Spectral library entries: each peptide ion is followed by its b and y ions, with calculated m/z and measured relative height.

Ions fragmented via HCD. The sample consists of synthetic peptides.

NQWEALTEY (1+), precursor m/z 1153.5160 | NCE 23
243.109 ... 19 = b2
311.124 ... 1 = y2
412.171 ... 5 = y3
429.188 ... 21 = b3
525.255 ... 3 = y4
558.231 ... 47 = b4
596.293 ... 7 = y5
629.268 ... 83 = b5
725.335 ... 44 = y6
742.352 ... 100 = b6
843.400 ... 60 = b7
911.415 ... 20 = y7
972.442 ... 41 = b8
1039.473 ... 2 = y8

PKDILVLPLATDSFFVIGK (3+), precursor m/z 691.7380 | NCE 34
147.113 ... 34 = y1
204.134 ... 47 = y2
226.155 ... 21 = b2
282.181 ... 38 = y5²⁺
317.218 ... 54 = y3
341.182 ... 14 = b3
416.287 ... 23 = y4
438.781 ... 16 = b8²⁺
454.266 ... 23 = b4
563.355 ... 25 = y5
567.350 ... 50 = b5
647.856 ... 44 = y12²⁺
666.419 ... 78 = b6
704.398 ... 11 = y13²⁺
710.424 ... 25 = y6
779.503 ... 100 = b7
797.456 ... 22 = y7
912.483 ... 40 = y8
1013.530 ... 51 = y9
1084.567 ... 58 = y10
1197.651 ... 20 = y11
1294.704 ... 26 = y12

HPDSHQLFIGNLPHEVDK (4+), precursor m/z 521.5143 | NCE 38
147.113 ... 22 = y1
235.119 ... 83 = b2
242.126 ... 2 = y6³⁺
262.140 ... 18 = y2
287.622 ... 10 = b5²⁺
314.158 ... 7 = y5²⁺
350.146 ... 6 = b3
351.651 ... 100 = b6²⁺
361.208 ... 12 = y3
362.685 ... 15 = y6²⁺
408.193 ... 54 = b7²⁺
419.227 ... 2 = y7²⁺
437.178 ... 20 = b4
481.728 ... 29 = b8²⁺
490.251 ... 24 = y4
504.759 ... 4 = y9²⁺
561.301 ... 2 = y10²⁺
566.780 ... 7 = b10²⁺
574.237 ... 37 = b5
623.802 ... 4 = b11²⁺
627.310 ... 26 = y5
649.330 ... 5 = y17³⁺
680.344 ... 3 = b12²⁺
702.295 ... 11 = b6
724.362 ... 82 = y6
797.400 ... 5 = b14²⁺
815.379 ... 7 = b7
837.446 ... 5 = y7
951.489 ... 4 = y8
962.448 ... 5 = b8
1008.511 ... 23 = y9
1121.595 ... 4 = y10
1132.553 ... 1 = b10

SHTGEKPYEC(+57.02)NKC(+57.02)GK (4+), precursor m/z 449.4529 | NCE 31
147.113 ... 31 = y1
204.134 ... 20 = y2
225.098 ... 88 = b2
326.146 ... 12 = b3
364.165 ... 44 = y3
385.836 ... 59 = y9³⁺
490.555 ... 9 = y12³⁺
492.260 ... 10 = y4
512.210 ... 24 = b5
524.238 ... 45 = y13³⁺
529.723 ... 25 = y8²⁺
578.250 ... 100 = y9²⁺
766.333 ... 15 = y6
895.376 ... 20 = y7